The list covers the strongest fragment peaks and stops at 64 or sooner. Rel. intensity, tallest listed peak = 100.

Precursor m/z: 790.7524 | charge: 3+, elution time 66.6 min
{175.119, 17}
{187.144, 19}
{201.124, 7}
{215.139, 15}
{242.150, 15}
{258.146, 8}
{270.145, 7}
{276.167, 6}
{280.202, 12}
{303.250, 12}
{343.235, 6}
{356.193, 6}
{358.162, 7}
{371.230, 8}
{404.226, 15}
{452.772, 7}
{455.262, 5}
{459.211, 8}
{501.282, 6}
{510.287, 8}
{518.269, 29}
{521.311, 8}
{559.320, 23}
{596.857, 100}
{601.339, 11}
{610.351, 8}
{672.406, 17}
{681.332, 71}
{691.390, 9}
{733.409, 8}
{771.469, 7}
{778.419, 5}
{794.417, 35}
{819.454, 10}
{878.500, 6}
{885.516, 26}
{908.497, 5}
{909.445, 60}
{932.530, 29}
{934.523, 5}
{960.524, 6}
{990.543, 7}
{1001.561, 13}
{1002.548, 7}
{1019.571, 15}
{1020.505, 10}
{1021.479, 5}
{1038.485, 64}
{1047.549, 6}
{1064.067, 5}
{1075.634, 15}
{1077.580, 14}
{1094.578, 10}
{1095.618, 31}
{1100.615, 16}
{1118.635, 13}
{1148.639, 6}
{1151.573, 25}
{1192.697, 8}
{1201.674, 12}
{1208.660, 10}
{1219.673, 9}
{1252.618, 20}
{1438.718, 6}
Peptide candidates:
* GK(prop)NVVHQLSVTLEDLYNGATR [0.90]
Modifications: propionylation on K2
Elemental formula: C103H168N30O34
Matched intensity: 60%
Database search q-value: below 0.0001
Protein's organism: Homo sapiens
Observed mass: 2369.235 Da
Assigned peaks:
- y1, 175.119
- y2, 276.167
- y4, 404.226
- y5, 518.269
- y6, 681.332
- y7, 794.417
- y8, 909.445
- y9, 1038.485
- y10, 1151.573
- y11, 1252.618
- y13, 1438.718
- b2, 242.150
- b3, 356.193
- b4, 455.262
- b6, 691.390
- b7, 819.454
- b8, 932.530
- b9, 1019.571
- b9²⁺, 510.287
- b10, 1118.635
- b11, 1219.673
- b11²⁺, 610.351
- b9-H2O, 1001.561
- b9-NH3, 1002.548
- b9-H2O²⁺, 501.282
- b10-H2O, 1100.615
- b11-H2O, 1201.674
- b11-H2O²⁺, 601.339
- internal TL-CO, 187.144
- internal LS, 201.124
- internal TL, 215.139
- internal LED, 358.162
- internal TLED, 459.211

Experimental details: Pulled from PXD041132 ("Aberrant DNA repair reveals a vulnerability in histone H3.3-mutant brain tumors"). In terms of species, the sample is from Homo sapiens. Total extracts run on SDS-PAGE; histone and SNAP-H3.3 bands excised, propionylated, trypsin digested, C8 StageTip cleaned; C18 nanoLC 50-min gradient, Q Exactive HF DDA top10. Conditions of this sample: strain: U2OS; material: cells (histone gel bands from total extract). Protease for the digest: trypsin. Recorded with HCD fragmentation (instrument: Q Exactive HF).